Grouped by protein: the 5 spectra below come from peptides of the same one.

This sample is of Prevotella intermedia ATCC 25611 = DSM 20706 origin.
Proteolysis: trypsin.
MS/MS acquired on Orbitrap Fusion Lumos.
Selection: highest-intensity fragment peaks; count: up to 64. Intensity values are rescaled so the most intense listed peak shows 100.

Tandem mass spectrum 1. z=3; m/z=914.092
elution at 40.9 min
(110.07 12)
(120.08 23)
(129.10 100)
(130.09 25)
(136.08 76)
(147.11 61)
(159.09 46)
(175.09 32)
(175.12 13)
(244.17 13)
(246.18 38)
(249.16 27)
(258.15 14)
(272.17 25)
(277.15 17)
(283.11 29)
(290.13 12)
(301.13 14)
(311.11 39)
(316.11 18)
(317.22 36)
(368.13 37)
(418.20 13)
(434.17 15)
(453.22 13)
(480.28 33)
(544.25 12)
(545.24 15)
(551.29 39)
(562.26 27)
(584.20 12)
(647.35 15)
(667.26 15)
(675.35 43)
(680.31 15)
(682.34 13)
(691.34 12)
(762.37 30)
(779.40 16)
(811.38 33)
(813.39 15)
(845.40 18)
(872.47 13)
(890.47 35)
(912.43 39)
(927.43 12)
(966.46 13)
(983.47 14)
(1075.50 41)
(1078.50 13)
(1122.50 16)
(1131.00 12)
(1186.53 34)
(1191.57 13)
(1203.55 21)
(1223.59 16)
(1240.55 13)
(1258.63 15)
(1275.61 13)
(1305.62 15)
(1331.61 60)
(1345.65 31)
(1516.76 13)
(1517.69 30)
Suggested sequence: KGFNDISKWM(ox)WGAQYTSEDYAVK
Certainty: 99%
Marked peaks:
mz,ion
147.11,y1 +K
246.18,y2 +V
317.22,y3 +A
480.28,y4 +Y
811.38,y7 +SED
912.43,y8 +T
1075.50,y9 +Y
1203.55,y10 +Q
1331.61,y12 +GA
1517.69,y13 +W
562.26,b5
675.35,b6 +I
762.37,b7 +S
890.47,b8 +K
1223.59,b10 +WM(ox)
1131.00,b19^2
129.10,y1-H2O
130.09,y1-NH3
1186.53,y10-NH3
544.25,b5-H2O
545.24,b5-NH3
1122.50,b19-NH3^2
647.35,a6
434.17,internal GFND
120.08,immonium F
136.08,immonium Y
159.09,immonium W

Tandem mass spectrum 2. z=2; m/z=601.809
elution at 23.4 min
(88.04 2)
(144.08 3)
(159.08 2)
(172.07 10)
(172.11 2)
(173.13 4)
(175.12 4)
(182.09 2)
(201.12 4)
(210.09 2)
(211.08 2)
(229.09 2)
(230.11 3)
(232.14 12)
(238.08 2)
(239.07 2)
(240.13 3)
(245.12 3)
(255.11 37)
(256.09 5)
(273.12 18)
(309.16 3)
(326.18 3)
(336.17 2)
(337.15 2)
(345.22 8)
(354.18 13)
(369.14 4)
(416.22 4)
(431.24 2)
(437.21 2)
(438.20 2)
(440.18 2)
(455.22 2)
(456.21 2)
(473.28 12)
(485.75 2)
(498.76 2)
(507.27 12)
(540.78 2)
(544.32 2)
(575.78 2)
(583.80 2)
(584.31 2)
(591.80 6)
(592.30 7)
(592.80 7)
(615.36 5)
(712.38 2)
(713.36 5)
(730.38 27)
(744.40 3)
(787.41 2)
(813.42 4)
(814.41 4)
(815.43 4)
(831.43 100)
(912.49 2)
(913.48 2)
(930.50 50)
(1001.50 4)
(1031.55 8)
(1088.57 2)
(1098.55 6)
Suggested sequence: NGTVTQEQLGR
Certainty: 99%
Marked peaks:
mz,ion
175.12,y1 +R
232.14,y2 +G
345.22,y3 +L
473.28,y4 +Q
730.38,y6 +QE
831.43,y7 +T
416.22,y7^2
930.50,y8 +V
1031.55,y9 +T
1088.57,y10 +G
172.07,b2 +NG
273.12,b3 +T
712.38,y6-H2O
713.36,y6-NH3
813.42,y7-H2O
814.41,y7-NH3
912.49,y8-H2O
913.48,y8-NH3
507.27,y9-H2O^2
255.11,b3-H2O
256.09,b3-NH3
354.18,b4-H2O
455.22,b5-H2O
456.21,b5-NH3
144.08,a2
245.12,a3
592.80,precursor-H2O^2
159.08,internal GT
173.13,internal TV-CO
201.12,internal TV
230.11,internal TQ
Likely co-fragmented peptide: QAADAEALQQR [z=2] - y3 431.24, y4 544.32, y5 615.36, y6 744.40, y7 815.43, y9 1001.50

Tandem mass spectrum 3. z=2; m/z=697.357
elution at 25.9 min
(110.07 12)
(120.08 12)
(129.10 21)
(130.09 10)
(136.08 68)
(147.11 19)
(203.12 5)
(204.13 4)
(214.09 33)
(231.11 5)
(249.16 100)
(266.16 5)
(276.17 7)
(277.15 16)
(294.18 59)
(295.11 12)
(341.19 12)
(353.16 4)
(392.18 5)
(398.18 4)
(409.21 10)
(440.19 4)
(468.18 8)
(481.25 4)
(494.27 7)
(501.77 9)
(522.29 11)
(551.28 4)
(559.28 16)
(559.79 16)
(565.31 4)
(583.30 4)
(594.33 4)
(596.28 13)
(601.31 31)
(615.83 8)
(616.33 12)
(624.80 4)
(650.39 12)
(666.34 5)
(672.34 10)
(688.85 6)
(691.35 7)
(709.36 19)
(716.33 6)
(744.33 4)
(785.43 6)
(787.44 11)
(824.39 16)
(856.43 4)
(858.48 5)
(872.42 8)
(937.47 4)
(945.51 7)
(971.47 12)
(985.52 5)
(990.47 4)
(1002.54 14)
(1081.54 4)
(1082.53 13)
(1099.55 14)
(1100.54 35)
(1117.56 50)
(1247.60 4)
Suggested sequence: YIDGSAHKIDFK
Certainty: 99%
Marked peaks:
mz,ion
147.11,y1 +K
294.18,y2 +F
409.21,y3 +D
522.29,y4 +I
650.39,y5 +K
787.44,y6 +H
858.48,y7 +A
945.51,y8 +S
1002.54,y9 +G
501.77,y9^2
1117.56,y10 +D
559.28,y10^2
615.83,y11^2 +I
277.15,b2 +YI
392.18,b3 +D
744.33,b7
872.42,b8 +K
1100.54,b10 +ID
1247.60,b11 +F
129.10,y1-H2O
130.09,y1-NH3
276.17,y2-H2O
1099.55,y10-H2O
1082.53,b10-H2O
249.16,a2
716.33,a7
266.16,internal HK
353.16,internal GSAH
494.27,internal HKID
110.07,immonium H
120.08,immonium F
136.08,immonium Y
559.79,y10^2 isotope
Likely co-fragmented peptide: FM(ox)QGELAPYHGK [z=2] - y2 204.13, b2 295.11, y3 341.19, y5 601.31, y6 672.34, y7 785.43

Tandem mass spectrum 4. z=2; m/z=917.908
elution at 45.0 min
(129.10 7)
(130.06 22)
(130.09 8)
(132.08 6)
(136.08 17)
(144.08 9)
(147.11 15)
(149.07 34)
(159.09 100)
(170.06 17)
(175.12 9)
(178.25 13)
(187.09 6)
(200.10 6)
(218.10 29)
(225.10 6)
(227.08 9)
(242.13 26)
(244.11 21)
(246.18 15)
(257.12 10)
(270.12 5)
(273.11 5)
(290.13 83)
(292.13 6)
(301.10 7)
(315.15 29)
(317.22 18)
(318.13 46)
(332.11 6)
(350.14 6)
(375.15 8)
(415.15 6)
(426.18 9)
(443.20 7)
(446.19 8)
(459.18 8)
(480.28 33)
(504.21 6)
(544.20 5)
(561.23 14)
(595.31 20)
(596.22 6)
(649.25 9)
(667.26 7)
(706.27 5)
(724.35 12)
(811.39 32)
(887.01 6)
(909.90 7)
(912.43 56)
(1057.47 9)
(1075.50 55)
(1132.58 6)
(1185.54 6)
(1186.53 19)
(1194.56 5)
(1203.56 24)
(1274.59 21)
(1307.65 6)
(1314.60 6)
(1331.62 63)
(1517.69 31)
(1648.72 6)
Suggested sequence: WMWGAQYTSEDYAVK
Certainty: 99%
Marked peaks:
mz,ion
147.11,y1 +K
246.18,y2 +V
317.22,y3 +A
480.28,y4 +Y
595.31,y5 +D
724.35,y6 +E
811.39,y7 +S
912.43,y8 +T
1075.50,y9 +Y
1203.56,y10 +Q
1274.59,y11 +A
1331.62,y12 +G
1517.69,y13 +W
1648.72,y14 +M
318.13,b2 +WM
504.21,b3 +W
561.23,b4 +G
129.10,y1-H2O
130.09,y1-NH3
1185.54,y10-H2O
1186.53,y10-NH3
1314.60,y12-NH3
290.13,a2
200.10,internal AQ
244.11,internal WG
257.12,internal GAQ
292.13,internal QY
315.15,internal WGA
332.11,internal SED
350.14,internal DYA
375.15,internal MWG
443.20,internal WGAQ
446.19,internal MWGA
136.08,immonium Y
159.09,immonium W

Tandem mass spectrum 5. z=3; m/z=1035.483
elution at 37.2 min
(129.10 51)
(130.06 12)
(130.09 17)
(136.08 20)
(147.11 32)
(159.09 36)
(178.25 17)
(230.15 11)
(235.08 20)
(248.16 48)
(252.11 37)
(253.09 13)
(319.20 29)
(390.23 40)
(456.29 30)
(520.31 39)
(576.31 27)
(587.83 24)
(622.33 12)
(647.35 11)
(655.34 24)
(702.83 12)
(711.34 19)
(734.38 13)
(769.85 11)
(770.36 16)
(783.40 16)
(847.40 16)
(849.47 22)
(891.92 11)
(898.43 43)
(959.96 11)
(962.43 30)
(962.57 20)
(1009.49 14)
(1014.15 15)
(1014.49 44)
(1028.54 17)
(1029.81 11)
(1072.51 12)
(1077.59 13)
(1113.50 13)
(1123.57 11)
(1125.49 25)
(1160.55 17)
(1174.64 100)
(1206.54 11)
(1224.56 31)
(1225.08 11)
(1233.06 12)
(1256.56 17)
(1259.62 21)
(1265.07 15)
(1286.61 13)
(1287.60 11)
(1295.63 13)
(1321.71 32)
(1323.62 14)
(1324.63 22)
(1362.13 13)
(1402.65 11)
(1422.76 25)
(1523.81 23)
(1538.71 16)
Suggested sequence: IRDVM(ox)TDDYVVKDHDYNQFSAWAATK
Certainty: 99%
Marked peaks:
mz,ion
147.11,y1 +K
248.16,y2 +T
319.20,y3 +A
390.23,y4 +A
576.31,y5 +W
647.35,y6 +A
734.38,y7 +S
1286.61,y11
1538.71,y13 +HD
769.85,y13^2
847.40,b7
962.43,b8 +D
1125.49,b9 +Y
1224.56,b10 +V
1323.62,b11 +V
1265.07,b21^2
129.10,y1-H2O
130.09,y1-NH3
230.15,y2-H2O
783.40,b7-CH4SO
898.43,b8-CH4SO
1160.55,b10-CH4SO
1206.54,b10-H2O
1259.62,b11-CH4SO
1256.56,b21-NH3^2
1295.63,a11
1014.15,precursor-CH4SO^3
1029.81,precursor-NH3^3
136.08,immonium Y
159.09,immonium W
770.36,y13^2 isotope
1014.49,precursor-CH4SO^3 isotope
1324.63,b11 isotope

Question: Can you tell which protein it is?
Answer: RagB/SusD family nutrient uptake outer membrane protein (CUB97_06185, A0A2M8M9H4).

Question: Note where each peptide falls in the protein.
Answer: NGTVTQEQLGR (32-42), IRDVMTDDYVVKDHDYNQFSAWAATK (78-103), KGFNDISKWMWGAQYTSEDYAVK (286-308), WMWGAQYTSEDYAVK (294-308), YIDGSAHKIDFK (367-378).

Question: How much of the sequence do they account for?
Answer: Of 539 residues, they cover 72 (13%).